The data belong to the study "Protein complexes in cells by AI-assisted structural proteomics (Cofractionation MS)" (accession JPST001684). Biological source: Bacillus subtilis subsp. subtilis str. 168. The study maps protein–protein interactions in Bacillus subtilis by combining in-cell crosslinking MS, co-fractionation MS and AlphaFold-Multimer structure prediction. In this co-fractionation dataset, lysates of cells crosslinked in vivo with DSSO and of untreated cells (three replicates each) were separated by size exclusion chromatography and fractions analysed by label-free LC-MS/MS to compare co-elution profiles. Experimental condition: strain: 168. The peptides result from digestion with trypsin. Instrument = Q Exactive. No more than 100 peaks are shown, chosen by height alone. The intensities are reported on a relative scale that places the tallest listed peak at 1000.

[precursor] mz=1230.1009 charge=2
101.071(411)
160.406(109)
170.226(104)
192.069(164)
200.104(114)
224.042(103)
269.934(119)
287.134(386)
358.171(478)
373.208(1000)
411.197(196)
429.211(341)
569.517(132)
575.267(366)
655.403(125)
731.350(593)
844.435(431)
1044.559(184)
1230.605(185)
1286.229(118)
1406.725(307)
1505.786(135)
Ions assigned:
- 373.208: y3
- 575.267: y5
- 731.350: y7
- 844.435: y8
- 1044.559: y10
- 1406.725: y13
- 1505.786: y14
- 287.134: b3
- 358.171: b4
- 429.211: b5
- 411.197: b5-H2O
- 200.104: internal-AQ
- 101.071: immonium Q
Hits:
  SAQAASTSSYVQAYSIIGVSDPEK (90%)
Modifications: none
Molecular formula: C106H167N27O40
Theoretical neutral mass: 2458.1864 Da
Error: +0.4 ppm
Intensity explained: 81%
Cleavages seen: 10 of 23
Protein match: FMN reductase (NADPH) (nfrA1, P39605)
Protein positions: 33-56
Organism: Bacillus subtilis
Precursor neutral mass: 2458.187 Da